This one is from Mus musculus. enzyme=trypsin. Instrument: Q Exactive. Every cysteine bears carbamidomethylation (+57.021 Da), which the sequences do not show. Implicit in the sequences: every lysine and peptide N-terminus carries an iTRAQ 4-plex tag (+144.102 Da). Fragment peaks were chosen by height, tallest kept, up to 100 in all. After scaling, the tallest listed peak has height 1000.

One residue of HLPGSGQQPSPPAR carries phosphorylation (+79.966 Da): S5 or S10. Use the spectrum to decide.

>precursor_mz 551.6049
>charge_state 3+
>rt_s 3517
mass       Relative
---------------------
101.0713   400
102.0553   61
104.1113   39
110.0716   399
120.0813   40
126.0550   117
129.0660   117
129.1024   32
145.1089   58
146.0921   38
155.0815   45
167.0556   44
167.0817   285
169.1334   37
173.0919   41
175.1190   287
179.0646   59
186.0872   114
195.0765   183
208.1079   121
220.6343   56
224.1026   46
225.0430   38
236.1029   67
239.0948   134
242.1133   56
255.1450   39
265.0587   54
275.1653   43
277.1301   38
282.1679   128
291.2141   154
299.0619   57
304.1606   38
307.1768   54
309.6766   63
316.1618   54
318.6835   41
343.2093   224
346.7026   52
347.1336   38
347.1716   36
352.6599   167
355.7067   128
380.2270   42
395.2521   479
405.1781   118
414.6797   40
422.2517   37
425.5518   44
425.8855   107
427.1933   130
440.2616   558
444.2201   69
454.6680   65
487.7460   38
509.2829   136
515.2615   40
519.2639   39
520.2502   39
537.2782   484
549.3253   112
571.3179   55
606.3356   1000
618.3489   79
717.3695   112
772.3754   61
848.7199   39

The modification must be on S10, not on S5, to fit b5^2 at 318.6835 and y6^2 at 352.6599. The position is S10, as in HLPGSGQQPS[Phospho]PPAR.

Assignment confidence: 99%
Assigned peaks: 101.0713: imm. Q; 110.0716: imm. H; 145.1089: tag ion; 155.0815: int(PG); 175.1190: y1; 186.0872: int(GQ); 220.6343: y4^2; 224.1026: int(PGS-H2O); 242.1133: int(PGS); 255.1450: y5-H3PO4^2; 265.0587: int(PS[Phospho]); 275.1653: b4^2; 282.1679: b1; 309.6766: b5-H2O^2; 318.6835: b5^2; 343.2093: y3; 352.6599: y6^2; 395.2521: b2; 422.2517: y4-H2O; 427.1933: int(PGSGQ); 440.2616: y4; 509.2829: y5-H3PO4; 515.2615: b9-NH3^2; 549.3253: b4; 606.3356: y6-H3PO4; 618.3489: b5-H2O